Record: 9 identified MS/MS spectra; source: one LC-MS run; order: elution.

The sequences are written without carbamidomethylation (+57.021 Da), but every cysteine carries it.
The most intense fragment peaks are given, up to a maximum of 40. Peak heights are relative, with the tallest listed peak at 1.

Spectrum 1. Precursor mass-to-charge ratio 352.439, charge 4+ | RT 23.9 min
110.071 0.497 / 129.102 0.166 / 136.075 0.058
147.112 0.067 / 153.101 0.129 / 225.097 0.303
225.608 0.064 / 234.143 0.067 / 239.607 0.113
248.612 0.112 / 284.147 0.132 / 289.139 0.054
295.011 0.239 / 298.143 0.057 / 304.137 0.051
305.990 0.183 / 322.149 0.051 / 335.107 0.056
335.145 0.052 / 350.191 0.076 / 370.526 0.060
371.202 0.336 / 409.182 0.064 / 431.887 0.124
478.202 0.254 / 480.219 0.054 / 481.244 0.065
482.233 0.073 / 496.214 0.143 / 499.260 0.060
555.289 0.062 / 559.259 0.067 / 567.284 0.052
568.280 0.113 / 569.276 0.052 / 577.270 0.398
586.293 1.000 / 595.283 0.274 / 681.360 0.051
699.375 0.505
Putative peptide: LPSHSSVISQHSK
Estimated probability: 99%
Chemical formula: C60H99N19O20 | Intensity explained: 65% | Species: Homo sapiens
Explained peaks:
110.07  Imm-H
129.10  y1-H2O
147.11  y1
225.10  int SH
234.14  y2
304.14  int PSH-H2O
322.15  int PSH
350.19  y6 2+
370.53  y10 3+
371.20  y3
409.18  int PSHS
431.89  y12 3+
482.23  y4-NH3
496.21  int PSHSS
499.26  y4
555.29  y10 2+
568.28  y5-H2O
586.29  y5
595.28  int PSHSSV
681.36  y6-H2O
699.38  y6

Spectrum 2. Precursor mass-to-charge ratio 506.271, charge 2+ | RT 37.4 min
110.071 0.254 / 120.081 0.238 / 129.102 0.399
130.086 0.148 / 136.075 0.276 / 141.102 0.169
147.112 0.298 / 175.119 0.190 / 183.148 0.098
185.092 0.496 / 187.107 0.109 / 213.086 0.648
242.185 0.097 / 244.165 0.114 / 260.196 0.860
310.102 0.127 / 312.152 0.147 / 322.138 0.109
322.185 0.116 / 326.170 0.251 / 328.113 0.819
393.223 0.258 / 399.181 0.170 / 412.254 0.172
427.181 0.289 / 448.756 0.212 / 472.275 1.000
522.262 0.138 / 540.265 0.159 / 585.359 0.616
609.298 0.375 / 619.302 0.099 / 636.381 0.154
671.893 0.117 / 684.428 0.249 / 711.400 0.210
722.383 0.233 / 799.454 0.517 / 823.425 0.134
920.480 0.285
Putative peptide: DPDVLPDLK
Estimated probability: 99%
Chemical formula: C45H74N10O16 | Intensity explained: 65% | Species: Homo sapiens
Explained peaks:
129.10  y1-H2O
130.09  y1-NH3
147.11  y1
185.09  a2
213.09  b2
242.19  y2-H2O
260.20  y2
310.10  b3-H2O
312.15  int PDV
326.17  int LPD
328.11  b3
427.18  b4
448.76  y8 2+
472.28  y4
540.27  b5
585.36  y5
619.30  b6-H2O
684.43  y6
799.45  y7

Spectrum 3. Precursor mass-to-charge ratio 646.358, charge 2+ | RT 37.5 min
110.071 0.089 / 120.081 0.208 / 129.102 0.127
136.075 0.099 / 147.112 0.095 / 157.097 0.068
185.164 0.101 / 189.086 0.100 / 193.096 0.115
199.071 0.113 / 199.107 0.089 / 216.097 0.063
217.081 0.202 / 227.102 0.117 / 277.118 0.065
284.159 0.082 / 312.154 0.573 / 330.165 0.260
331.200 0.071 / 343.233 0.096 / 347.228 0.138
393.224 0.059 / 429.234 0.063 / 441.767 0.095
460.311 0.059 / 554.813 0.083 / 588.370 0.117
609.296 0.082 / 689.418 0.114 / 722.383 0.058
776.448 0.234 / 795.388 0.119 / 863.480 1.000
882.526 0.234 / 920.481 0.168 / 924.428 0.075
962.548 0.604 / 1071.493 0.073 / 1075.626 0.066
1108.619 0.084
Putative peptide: DTIVSSTGALSLK
Estimated probability: 99%
Chemical formula: C55H98N14O21 | Intensity explained: 62% | Species: Homo sapiens
Explained peaks:
129.10  y1-H2O
147.11  y1
189.09  a2
199.07  b2-H2O
217.08  b2
312.15  b3-H2O
330.17  b3
347.23  y3
429.23  b4
460.31  y4
588.37  y6
689.42  y7
776.45  y8
863.48  y9
962.55  y10
1075.63  y11

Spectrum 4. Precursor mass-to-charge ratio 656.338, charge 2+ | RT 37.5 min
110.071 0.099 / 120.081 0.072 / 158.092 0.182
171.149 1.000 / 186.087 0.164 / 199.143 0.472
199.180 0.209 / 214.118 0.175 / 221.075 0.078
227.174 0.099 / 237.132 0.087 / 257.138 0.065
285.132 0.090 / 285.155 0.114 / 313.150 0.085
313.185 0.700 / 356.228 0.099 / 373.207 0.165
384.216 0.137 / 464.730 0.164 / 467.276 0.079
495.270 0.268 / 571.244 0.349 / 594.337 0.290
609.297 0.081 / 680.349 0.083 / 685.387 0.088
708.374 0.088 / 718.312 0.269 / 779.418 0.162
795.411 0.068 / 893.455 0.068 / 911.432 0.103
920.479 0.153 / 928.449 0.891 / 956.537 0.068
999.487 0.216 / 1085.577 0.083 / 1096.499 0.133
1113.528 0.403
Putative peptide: VVNAPIFHVNSD
Estimated probability: 99%
Chemical formula: C59H90N16O18 | Intensity explained: 77% | Species: Homo sapiens
Explained peaks:
110.07  Imm-H
120.08  Imm-F
158.09  int NA-CO
171.15  a2
186.09  int NA
199.14  b2
214.12  int VN
221.08  y2
237.13  int HV
257.14  int FH-CO
285.13  int FH
285.16  int VNA
313.19  b3
464.73  y8 2+
495.27  int PIFH
571.24  y5
594.34  int PIFHV
718.31  y6
928.45  y8
999.49  y9
1096.50  y10-NH3
1113.53  y10

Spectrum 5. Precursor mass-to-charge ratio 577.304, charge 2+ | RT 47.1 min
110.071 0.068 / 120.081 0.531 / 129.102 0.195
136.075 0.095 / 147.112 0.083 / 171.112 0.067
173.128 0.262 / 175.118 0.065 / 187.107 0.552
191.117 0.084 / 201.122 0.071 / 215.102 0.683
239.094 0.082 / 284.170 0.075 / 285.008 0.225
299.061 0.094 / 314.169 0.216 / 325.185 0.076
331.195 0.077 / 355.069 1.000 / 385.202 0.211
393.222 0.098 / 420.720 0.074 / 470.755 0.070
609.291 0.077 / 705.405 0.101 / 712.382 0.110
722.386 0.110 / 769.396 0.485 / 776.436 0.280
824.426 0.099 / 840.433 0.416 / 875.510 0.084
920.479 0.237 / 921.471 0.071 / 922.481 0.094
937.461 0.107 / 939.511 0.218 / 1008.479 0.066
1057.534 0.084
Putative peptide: DVVAGPM[Oxidation]LAHK
Estimated probability: 99%
Chemical formula: C50H84N14O15S | Intensity explained: 49% | Species: Homo sapiens
Explained peaks:
110.07  Imm-H
129.10  y1-H2O
147.11  y1
171.11  int VA
187.11  a2
215.10  b2
284.17  y2
314.17  b3
325.19  int VAGP
385.20  b4
420.72  y8 2+
712.38  y6
769.40  y7
776.44  y8-CH4SO
840.43  y8
875.51  y9-CH4SO
922.48  y9-NH3

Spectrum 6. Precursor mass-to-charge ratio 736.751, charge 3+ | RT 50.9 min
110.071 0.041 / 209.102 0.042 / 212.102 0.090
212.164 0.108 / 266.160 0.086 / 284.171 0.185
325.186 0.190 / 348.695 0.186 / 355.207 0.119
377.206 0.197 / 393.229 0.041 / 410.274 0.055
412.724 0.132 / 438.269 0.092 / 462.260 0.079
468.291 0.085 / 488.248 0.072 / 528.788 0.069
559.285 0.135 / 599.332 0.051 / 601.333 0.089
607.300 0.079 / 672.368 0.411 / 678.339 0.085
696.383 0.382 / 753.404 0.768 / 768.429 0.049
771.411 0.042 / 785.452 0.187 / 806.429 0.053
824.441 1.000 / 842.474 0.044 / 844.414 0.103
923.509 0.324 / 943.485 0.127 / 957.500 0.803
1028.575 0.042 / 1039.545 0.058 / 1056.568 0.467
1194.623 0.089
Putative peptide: TKIPNIYAIGDVVAGPMLAHK
Estimated probability: 90%
Chemical formula: C101H166N26O27S | Intensity explained: 66% | Species: Homo sapiens
Explained peaks:
110.07  Imm-H
209.10  int AH
212.10  int PN
266.16  y2-H2O
284.17  y2
325.19  int IPN
348.70  y6 2+
355.21  y3
377.21  y7 2+
412.72  y8 2+
438.27  int IPNI
462.26  y9 2+
468.29  y4
488.25  int PNIY
559.29  int PNIYA
599.33  y5
672.37  int PNIYAI
696.38  y6
753.40  y7
771.41  y15 2+
824.44  y8
923.51  y9
1194.62  y12

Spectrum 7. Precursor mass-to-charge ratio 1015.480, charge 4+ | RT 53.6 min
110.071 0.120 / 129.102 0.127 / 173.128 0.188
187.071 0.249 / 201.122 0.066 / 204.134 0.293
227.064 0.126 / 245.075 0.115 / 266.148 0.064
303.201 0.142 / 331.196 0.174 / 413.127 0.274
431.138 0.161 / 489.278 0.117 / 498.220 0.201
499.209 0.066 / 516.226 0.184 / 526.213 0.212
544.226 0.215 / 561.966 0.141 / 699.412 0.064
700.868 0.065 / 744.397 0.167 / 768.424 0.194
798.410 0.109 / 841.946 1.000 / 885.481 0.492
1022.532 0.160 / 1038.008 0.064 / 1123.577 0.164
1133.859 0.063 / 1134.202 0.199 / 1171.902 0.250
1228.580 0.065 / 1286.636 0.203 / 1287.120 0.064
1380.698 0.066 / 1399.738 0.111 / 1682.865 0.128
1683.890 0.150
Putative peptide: DEGIICVEGM[Oxidation]AGGAVHIDYNCVPSVIYTHPEVAWVGK
Estimated probability: 90%
Chemical formula: C179H272N46O56S3 | Intensity explained: 53% | Species: Homo sapiens
Explained peaks:
110.07  Imm-H
129.10  y1-H2O
187.07  int EG
204.13  y2
227.06  b2-H2O
245.08  b2
303.20  y3
489.28  y4
841.95  y15 2+
885.48  y8
1022.53  y9
1123.58  y10
1134.20  b31 3+
1286.64  y11
1399.74  y12
1682.87  y15

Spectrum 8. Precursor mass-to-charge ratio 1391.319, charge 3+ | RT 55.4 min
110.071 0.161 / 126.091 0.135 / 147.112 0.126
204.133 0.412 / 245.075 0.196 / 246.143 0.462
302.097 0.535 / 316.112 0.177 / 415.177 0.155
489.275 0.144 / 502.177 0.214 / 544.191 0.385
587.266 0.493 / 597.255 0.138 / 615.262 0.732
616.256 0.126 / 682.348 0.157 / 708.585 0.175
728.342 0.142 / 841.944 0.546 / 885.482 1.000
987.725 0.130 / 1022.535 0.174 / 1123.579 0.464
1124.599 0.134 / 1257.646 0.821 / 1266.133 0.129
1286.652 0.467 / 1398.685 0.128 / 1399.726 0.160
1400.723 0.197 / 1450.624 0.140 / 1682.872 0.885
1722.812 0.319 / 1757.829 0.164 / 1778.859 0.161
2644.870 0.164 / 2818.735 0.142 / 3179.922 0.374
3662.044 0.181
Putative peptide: EDEGIICVEGMAGGAVHIDYNCVPSVIYTHPEVAWVGK
Estimated probability: 90%
Chemical formula: C184H279N47O58S3 | Intensity explained: 48% | Species: Homo sapiens
Explained peaks:
110.07  Imm-H
147.11  y1
204.13  y2
245.08  b2
302.10  int DEG
415.18  int DEGI
489.28  y4
682.35  int PEVAWV
841.94  y15 2+
885.48  y8
1022.54  y9
1123.58  y10
1286.65  y11
1399.73  y12
1400.72  y12 isotope
1682.87  y15

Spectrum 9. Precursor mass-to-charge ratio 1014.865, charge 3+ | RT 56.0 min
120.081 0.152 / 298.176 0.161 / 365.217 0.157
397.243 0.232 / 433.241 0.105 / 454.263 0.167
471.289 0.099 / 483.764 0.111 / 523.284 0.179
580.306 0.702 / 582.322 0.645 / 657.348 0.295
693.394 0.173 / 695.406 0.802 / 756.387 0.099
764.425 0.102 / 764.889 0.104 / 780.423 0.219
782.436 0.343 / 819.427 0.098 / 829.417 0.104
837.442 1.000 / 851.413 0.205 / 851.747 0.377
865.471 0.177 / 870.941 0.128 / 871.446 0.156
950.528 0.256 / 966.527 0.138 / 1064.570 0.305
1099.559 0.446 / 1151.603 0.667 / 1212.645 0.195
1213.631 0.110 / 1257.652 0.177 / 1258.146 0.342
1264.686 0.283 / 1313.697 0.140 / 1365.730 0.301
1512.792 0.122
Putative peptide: [Acetyl]-LGSVGQLSTTDLTGGTFTLSNIGSIGGTFAK
Estimated probability: 90%
Chemical formula: C133H216N34O47 | Intensity explained: 44%
Explained peaks:
120.08  Imm-F
365.22  y3
523.28  y5
580.31  y6
693.39  y7
780.42  y8
819.43  y9-H2O
837.44  y9
950.53  y10
1064.57  y11
1151.60  y12
1264.69  y13
1365.73  y14
1512.79  y15

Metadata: Sampled organism(s): Homo sapiens. Fragmentation method: HCD.